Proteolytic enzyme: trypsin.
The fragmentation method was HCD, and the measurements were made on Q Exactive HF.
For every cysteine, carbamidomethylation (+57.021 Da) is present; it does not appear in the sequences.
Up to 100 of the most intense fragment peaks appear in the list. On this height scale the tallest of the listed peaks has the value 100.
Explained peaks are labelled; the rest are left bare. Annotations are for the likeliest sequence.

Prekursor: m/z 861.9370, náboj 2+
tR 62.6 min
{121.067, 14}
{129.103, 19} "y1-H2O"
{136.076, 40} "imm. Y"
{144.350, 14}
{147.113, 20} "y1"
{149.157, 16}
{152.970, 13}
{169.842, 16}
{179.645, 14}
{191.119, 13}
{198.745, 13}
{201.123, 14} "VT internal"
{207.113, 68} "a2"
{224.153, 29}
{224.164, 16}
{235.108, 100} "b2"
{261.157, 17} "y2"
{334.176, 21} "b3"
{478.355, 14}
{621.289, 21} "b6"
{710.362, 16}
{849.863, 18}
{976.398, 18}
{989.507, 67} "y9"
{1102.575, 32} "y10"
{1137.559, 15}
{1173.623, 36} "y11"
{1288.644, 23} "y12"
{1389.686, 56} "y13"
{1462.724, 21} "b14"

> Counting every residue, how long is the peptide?
It contains 16 residues.

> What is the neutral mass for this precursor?
Evaluating 2 × (m/z − 1.00728) gives 1721.859 Da.

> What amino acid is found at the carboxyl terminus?
Lysine (K).

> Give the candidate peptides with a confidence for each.
AYVTDALSGGRLEENK
Reliability: 99%
Next best: none found

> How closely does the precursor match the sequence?
By calculation the m/z is 861.9365, which means an error of +0.6 ppm.